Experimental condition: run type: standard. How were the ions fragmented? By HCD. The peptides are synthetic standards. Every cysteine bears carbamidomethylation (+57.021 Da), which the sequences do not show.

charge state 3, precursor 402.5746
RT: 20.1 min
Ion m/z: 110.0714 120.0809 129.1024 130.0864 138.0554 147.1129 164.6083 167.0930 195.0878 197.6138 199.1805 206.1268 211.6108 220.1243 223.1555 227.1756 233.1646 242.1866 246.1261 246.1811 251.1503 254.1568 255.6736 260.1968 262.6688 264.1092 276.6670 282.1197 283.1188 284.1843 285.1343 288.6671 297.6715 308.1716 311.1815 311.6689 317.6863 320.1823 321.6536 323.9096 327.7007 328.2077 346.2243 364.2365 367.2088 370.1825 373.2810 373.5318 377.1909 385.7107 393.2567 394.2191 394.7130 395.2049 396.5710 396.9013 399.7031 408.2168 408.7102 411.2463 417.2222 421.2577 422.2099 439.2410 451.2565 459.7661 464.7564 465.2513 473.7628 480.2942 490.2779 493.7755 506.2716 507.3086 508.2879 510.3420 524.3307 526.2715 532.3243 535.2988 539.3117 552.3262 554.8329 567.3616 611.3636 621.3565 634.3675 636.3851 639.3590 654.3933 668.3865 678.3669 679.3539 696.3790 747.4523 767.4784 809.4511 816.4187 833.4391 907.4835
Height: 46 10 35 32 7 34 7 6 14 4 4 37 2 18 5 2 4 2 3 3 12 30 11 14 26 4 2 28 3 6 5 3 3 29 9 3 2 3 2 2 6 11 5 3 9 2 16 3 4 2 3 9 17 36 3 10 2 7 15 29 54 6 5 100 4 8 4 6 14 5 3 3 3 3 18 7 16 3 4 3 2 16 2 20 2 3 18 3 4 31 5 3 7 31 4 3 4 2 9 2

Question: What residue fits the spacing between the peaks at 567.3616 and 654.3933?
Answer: The residue mass of serine (S) is 87.0320, which matches the gap of 87.0317.

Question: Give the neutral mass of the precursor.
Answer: A neutral mass of 1204.702 Da follows from (m/z − 1.00728) × 3.

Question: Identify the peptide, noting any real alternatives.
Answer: PRGQLSGHLLK
Certainty: 99%

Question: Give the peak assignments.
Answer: 439.24 (b4); 417.22 (b8 2+); 110.07 (Imm-H); 395.20 (internal-LSGH); 129.10 (y1-H2O); 147.11 (y1); 130.09 (y1-NH3); 654.39 (y6); 696.38 (b7); 411.25 (a4); 308.17 (internal-GHL); 282.12 (internal-SGH); 567.36 (y5); 220.12 (b4 2+); 524.33 (a5); 373.28 (y3); 552.33 (b5); 408.71 (b8-NH3 2+); 195.09 (internal-GH); 473.76 (b9 2+); 260.20 (y2); 251.15 (internal-HL); 255.67 (y4 2+); 396.90 (precursor-NH3 3+); 311.18 (b3); 833.44 (b8); 679.35 (b7-NH3); 510.34 (y4); 408.22 (b8-H2O 2+); 284.18 (y5 2+); 465.25 (b9-NH3 2+); 421.26 (internal-GHLL); 327.70 (y6 2+); 167.09 (internal-GH-CO); 668.39 (a7); 223.16 (internal-HL-CO); 422.21 (b4-NH3); 199.18 (internal-LL-CO); 639.36 (b6); 464.76 (b9-H2O 2+); 264.11 (internal-SGH-H2O); 311.67 (b6-NH3 2+); 396.57 (precursor-H2O 3+); 636.39 (y6-H2O); 320.18 (b6 2+); 767.48 (y7); 535.30 (b5-NH3); 678.37 (b7-H2O); 364.24 (internal-HLL); 211.61 (b4-NH3 2+); 816.42 (b8-NH3); 242.19 (y2-H2O); 276.67 (b5 2+); 554.83 (y10 2+); 611.36 (a6); 227.18 (internal-LL)